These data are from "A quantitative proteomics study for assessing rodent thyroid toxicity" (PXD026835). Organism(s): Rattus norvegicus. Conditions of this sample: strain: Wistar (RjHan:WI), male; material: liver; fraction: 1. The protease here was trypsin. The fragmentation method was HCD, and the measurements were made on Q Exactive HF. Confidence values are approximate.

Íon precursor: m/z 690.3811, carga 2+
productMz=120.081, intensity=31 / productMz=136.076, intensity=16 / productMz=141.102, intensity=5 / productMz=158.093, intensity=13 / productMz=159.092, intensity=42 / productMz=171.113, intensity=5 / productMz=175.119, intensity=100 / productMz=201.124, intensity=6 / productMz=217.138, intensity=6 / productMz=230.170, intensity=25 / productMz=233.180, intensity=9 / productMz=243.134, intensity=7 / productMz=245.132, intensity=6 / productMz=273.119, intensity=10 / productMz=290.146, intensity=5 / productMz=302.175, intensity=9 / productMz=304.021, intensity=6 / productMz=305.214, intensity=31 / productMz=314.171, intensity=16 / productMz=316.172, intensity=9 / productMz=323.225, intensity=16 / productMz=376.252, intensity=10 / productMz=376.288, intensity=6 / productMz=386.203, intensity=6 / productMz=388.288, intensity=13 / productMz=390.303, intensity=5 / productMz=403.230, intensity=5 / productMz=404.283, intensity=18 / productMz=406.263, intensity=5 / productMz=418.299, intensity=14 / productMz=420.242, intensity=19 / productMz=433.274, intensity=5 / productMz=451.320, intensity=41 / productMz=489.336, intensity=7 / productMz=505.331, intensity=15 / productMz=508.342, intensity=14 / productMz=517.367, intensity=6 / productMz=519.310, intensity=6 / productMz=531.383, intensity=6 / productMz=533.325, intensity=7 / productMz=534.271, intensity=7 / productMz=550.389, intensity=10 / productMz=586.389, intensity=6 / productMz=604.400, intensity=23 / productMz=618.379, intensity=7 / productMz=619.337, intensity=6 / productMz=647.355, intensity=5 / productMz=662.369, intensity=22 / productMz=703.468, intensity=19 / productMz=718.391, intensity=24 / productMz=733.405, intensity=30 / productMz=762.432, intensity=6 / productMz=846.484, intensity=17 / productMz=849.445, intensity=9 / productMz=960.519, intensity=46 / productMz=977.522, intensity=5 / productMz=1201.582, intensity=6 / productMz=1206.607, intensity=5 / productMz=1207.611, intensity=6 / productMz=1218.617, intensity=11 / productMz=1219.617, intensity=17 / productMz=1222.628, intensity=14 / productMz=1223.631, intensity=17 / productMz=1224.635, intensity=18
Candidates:
1. [TMTpro]-DLEALMLDR	0.99
Mods: a TMTpro tag on the N-terminus; Elemental formula: C53[13C]7H103N13[15N]2O19S; Precursor mass error: +1.9 ppm; Matched intensity: 43%; Bonds covered: 8 of 8; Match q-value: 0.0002; Protein match: Phosphoglucomutase-1 (Pgm1, P38652); Position in protein: 444-452; Protein's organism: Rattus norvegicus; Neutral mass: 1378.748 Da
Assigned peaks: 158.093 [y1-NH3] | 175.119 [y1] | 273.119 [y2-NH3] | 290.146 [y2] | 305.214 [tag ion] | 314.171 [internal LEA] | 316.172 [internal ALM] | 386.203 [y3-NH3] | 403.230 [y3] | 420.242 [b1] | 505.331 [a2] | 533.325 [b2] | 534.271 [y4] | 647.355 [y5] | 662.369 [b3] | 718.391 [y6] | 733.405 [b4] | 846.484 [b5] | 960.519 [y8] | 977.522 [b6]